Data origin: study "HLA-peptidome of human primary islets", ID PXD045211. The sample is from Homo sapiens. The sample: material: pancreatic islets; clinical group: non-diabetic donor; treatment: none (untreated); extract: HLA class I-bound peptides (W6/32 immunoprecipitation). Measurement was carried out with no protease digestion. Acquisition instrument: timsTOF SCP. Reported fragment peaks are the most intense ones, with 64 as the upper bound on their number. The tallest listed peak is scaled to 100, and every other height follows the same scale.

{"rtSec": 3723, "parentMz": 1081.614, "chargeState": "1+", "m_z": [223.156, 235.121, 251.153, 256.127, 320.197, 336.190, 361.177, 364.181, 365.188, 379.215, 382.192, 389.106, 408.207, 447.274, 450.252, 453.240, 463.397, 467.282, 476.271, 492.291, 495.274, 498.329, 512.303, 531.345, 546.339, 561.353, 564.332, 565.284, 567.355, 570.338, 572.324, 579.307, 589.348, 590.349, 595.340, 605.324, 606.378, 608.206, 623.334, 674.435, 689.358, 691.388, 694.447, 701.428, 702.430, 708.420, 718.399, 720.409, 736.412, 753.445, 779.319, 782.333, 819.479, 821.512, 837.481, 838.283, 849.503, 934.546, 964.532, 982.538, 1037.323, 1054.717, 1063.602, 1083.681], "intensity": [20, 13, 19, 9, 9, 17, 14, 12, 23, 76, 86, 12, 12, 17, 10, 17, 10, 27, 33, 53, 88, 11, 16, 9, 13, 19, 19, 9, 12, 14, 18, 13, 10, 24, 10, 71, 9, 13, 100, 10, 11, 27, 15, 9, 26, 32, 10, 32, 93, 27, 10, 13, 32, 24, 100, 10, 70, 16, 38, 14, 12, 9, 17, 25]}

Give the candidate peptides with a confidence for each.
FPHLQLLDV (prob. 99%)

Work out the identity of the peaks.
mz,ion
837.481,y7
934.546,y8 +P
382.192,b3 +FPH
495.274,b4 +L
623.334,b5 +Q
736.412,b6 +L
849.503,b7 +L
964.532,b8 +D
819.479,y7-18
605.324,b5-18
718.399,b6-18
467.282,a4
595.340,a5
708.420,a6
821.512,a7
1063.602,precursor-18
223.156,int(HL-28)
235.121,int(PH)
251.153,int(HL)
379.215,int(HLQ)
476.271,int(PHLQ)
492.291,int(HLQL)
589.348,int(PHLQL)
702.430,int(PHLQLL)

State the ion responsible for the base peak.
m/z 623.334 is assigned as b5, that is, the first 5 residues (FPHLQ), charge 1+.

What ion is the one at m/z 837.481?
m/z 837.481 is due to y7, that is, the last 7 residues (HLQLLDV), charge 1+.

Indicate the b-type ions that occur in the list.
b3, b4, b5, b6, b7 and b8.

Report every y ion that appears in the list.
y7 and y8.